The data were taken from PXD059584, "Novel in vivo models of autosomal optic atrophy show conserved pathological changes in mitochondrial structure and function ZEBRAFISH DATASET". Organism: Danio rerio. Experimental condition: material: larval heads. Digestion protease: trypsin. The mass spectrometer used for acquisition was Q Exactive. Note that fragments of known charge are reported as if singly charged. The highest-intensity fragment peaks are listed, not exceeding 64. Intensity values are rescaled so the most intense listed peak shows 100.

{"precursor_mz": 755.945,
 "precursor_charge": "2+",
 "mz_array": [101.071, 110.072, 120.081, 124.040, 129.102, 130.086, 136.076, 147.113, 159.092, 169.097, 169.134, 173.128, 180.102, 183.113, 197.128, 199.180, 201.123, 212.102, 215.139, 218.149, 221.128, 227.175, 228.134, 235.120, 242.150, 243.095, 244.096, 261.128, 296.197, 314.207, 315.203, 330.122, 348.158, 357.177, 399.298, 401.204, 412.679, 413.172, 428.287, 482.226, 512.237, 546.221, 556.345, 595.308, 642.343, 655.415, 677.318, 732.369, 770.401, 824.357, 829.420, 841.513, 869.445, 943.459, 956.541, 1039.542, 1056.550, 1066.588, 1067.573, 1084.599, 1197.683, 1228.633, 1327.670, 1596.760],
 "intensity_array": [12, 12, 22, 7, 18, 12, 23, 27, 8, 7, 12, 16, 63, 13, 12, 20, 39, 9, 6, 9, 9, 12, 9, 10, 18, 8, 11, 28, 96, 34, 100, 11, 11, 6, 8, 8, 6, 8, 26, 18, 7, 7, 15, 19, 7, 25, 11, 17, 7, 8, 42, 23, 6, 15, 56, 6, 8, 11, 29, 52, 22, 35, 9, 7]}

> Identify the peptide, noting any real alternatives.
  LSLLQDSVVQLPAK (0.99)

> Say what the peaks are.
y1 at 147.113, y2 at 218.149, y3 at 315.203, y4 at 428.287, y5 at 556.345, y6 at 655.415, y8 at 841.513, y9 at 956.541, y10 at 1084.599, y11 at 1197.683, b2 at 201.123, b3 at 314.207, y1-H2O at 129.102, y1-NH3 at 130.086, y10-NH3 at 1067.573, b2-H2O at 183.113, b3-H2O at 296.197, b10-NH3 at 1066.588, a2 at 173.128, int(PA) at 169.097, int(LL-CO) at 199.180, int(LL) at 227.175, int(VQ) at 228.134, int(LQ) at 242.150, int(LQD) at 357.177, int(DSVV) at 401.204, Q immonium at 101.071

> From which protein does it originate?
Fibulin-7 (LOC100330861, A0A8M1RE66), residues 60 to 73.

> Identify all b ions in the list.
b2 and b3.